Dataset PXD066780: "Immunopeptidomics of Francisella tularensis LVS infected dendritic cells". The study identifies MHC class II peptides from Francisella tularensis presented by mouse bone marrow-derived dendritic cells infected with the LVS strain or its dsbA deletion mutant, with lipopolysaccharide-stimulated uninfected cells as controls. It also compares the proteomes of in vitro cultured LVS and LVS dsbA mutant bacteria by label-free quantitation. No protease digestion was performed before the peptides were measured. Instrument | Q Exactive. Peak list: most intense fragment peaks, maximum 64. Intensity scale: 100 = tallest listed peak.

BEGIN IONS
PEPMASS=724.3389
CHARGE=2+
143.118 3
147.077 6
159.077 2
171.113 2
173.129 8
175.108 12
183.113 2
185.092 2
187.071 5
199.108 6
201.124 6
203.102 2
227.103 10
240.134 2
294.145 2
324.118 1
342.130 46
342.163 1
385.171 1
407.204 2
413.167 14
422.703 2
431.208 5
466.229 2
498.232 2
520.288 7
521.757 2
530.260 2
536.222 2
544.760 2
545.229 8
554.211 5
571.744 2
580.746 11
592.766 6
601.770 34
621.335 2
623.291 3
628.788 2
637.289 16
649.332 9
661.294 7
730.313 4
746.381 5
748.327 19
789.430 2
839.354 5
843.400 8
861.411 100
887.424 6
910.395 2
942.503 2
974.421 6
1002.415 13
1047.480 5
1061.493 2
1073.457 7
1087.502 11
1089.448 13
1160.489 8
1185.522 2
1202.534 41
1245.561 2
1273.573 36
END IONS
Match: LSYREPDPEDAVG - very high, 99%
Modifications: none | Chemical formula: C62H94N16O24 | Theoretical neutral mass: 1446.6627 Da | Precursor mass error: +0.4 ppm | Backbone bonds with an ion: 8 of 12 | Protein's organism: Mus musculus
Fragment matches: 143.12 is internal AV-CO; 159.08 is internal DA-CO; 171.11 is internal AV; 173.13 is a2; 175.11 is y2; 183.11 is b2-H2O; 187.07 is internal DA; 199.11 is internal EP-CO; 201.12 is b2; 227.10 is internal EP; 324.12 is internal EPD-H2O; 342.13 is internal EPD; 407.20 is internal SYR; 413.17 is internal PEDA; 431.21 is b7(2+); 498.23 is internal REPD; 520.29 is b4; 554.21 is internal PDPED; 592.77 is b10-H2O(2+); 601.77 is b10(2+); 621.34 is a5; 637.29 is b11(2+); 649.33 is b5; 746.38 is b6; 843.40 is b7-H2O; 861.41 is b7; 1087.50 is b9; 1202.53 is b10; 1273.57 is b11